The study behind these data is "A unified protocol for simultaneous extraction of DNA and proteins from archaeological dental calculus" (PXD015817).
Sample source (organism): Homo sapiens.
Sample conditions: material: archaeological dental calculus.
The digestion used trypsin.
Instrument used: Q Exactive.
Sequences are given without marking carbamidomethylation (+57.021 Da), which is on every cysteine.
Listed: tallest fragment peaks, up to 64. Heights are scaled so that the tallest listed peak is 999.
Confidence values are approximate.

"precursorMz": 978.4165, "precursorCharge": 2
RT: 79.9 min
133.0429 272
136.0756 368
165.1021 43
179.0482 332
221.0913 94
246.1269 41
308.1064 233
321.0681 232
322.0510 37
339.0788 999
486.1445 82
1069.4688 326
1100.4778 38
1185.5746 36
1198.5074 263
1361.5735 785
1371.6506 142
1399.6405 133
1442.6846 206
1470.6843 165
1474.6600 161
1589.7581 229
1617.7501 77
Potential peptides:
1. YGTCIYQ[Deamidated]GRLWAFCC | 99%
Formula: C87H122N22O24S3
Mass error: +1.0 ppm
Intensity explained: 97%
Cleavages seen: 10 of 14
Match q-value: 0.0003
Precursor neutral mass: 1954.818 Da
Residues the ladder does not order: Y1-G2, T3-C4, G8-R9, L10-W11
Peak labels: [(179.0482, "y1+"), (339.0788, "y2+"), (486.1445, "y3+"), (1069.4688, "y8+"), (1198.5074, "y9+"), (1361.5735, "y10+"), (1474.6600, "y11+"), (221.0913, "b2+"), (1100.4778, "b9+"), (1399.6405, "b11+"), (1470.6843, "b12+"), (1617.7501, "b13+"), (321.0681, "y2-H2O+"), (1371.6506, "a11+"), (1442.6846, "a12+"), (1589.7581, "a13+"), (308.1064, "internal-FC"), (133.0429, "Imm-C(cam)"), (136.0756, "Imm-Y")]